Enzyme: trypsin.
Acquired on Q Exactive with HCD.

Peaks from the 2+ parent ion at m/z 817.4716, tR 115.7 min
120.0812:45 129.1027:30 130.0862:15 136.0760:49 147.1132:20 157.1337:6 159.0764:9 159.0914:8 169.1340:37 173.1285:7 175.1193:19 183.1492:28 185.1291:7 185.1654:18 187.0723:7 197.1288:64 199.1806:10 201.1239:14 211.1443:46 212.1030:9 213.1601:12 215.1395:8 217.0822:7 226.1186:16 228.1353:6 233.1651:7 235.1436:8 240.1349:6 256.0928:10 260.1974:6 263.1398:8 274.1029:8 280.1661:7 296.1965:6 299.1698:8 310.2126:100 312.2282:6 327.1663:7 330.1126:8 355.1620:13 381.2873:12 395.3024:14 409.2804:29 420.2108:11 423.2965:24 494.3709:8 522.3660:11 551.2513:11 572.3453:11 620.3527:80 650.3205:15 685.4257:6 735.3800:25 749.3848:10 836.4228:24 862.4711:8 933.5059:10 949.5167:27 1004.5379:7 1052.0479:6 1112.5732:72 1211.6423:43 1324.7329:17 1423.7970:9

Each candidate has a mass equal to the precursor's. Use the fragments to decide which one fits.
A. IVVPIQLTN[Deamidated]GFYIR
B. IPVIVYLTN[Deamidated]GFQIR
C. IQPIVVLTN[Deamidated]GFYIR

B. Matched ions (b and y): 6 for A, 14 for B and 1 for C.

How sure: 0.99
Annotated peaks: imm(F) 120.0812; imm(Y) 136.0760; int PV-CO 169.1340; y1 175.1193; a2 183.1492; int VI-CO 185.1654; int PV 197.1288; b2 211.1443; int VI 213.1601; int LT 215.1395; int TN[Deamidated] 217.0822; int VY-CO 235.1436; int TN[Deamidated]G-H2O 256.0928; int VY 263.1398; int TN[Deamidated]G 274.1029; b3 310.2126; int VIV 312.2282; a4 395.3024; int PVIV 409.2804; b4 423.2965; a5 494.3709; b5 522.3660; int PVIVY 572.3453; y5 620.3527; b6 685.4257; y6 735.3800; y7 836.4228; y8 949.5167; y9 1112.5732; y10 1211.6423; y11 1324.7329; y12 1423.7970